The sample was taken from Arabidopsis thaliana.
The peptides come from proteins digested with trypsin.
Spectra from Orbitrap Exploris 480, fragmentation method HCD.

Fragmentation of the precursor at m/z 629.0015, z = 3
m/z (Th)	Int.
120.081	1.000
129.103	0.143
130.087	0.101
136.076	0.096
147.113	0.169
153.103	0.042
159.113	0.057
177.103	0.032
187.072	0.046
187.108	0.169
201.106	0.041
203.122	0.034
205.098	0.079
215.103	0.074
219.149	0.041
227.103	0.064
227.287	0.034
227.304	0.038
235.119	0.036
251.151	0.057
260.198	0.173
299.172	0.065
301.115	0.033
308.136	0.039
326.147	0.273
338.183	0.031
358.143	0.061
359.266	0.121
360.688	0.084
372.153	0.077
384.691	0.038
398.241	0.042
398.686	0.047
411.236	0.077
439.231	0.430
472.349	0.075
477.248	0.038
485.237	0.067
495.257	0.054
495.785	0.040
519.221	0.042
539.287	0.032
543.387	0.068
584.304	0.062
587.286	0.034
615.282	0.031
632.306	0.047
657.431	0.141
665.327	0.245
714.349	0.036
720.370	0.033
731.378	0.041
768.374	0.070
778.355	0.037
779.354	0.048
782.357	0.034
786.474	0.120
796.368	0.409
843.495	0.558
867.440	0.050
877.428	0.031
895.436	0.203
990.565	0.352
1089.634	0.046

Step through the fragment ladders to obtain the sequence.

Converting the precursor at m/z 629.0015 (3+) to neutral mass gives 1883.983 Da.

From the C-terminus, the y series, with water plus one proton (19.018) as its origin:
y1 147.113: +128.095 = K
y2 260.198: +113.085 = L/I
y3 359.266: +99.068 = V
y4 472.349: +113.083 = L/I
y5 543.387: +71.038 = A
y6 657.431: +114.044 = N
y7 786.474: +129.043 = E
y8 843.495: +57.021 = G
y9 990.565: +147.070 = F
y10 1089.634: +99.069 = V
Remainder from the last y ion to MH+: 795.36 = a gap of unknown composition

Starting from a proton (1.007), the b series reads from the N-terminus:
b ion 326.147: +325.140 = a gap of unknown composition
b ion 439.231: +113.084 = L/I
b ion 665.327: +226.096 = a gap consistent with E + P
b ion 796.368: +131.041 = M
b ion 895.436: +99.068 = V

What the steps support is (325.140 Da)L(226.096 Da)MVFGENALVLK; they leave the rest open. L is written for L/I.

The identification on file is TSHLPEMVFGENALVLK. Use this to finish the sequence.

325.140 Da is TSH, whose residues add up to 325.139.
226.096 Da is PE, whose residues add up to 226.095.
The whole peptide comes to 1883.982 Da, against 1883.983 measured.

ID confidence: 99%
Interpreted peaks: 120.081 = imm. F | 129.103 = y1-H2O | 130.087 = y1-NH3 | 147.113 = y1 | 177.103 = int(FG-CO) | 187.072 = int(GE) | 205.098 = int(FG) | 227.103 = int(PE) | 251.151 = int(HL) | 260.198 = y2 | 299.172 = int(NAL) | 301.115 = int(GEN) | 308.136 = b3-H2O | 326.147 = b3 | 338.183 = int(SHL) | 358.143 = int(PEM) | 359.266 = y3 | 372.153 = int(GENA) | 398.241 = int(NALV) | 398.686 = b7^2 | 411.236 = a4 | 439.231 = b4 | 472.349 = y4 | 477.248 = int(HLPE) | 495.785 = y9^2 | 543.387 = y5 | 657.431 = y6 | 665.327 = b6 | 768.374 = a7 | 778.355 = b7-H2O | 786.474 = y7 | 796.368 = b7 | 843.495 = y8 | 867.440 = a8 | 877.428 = b8-H2O | 895.436 = b8 | 990.565 = y9 | 1089.634 = y10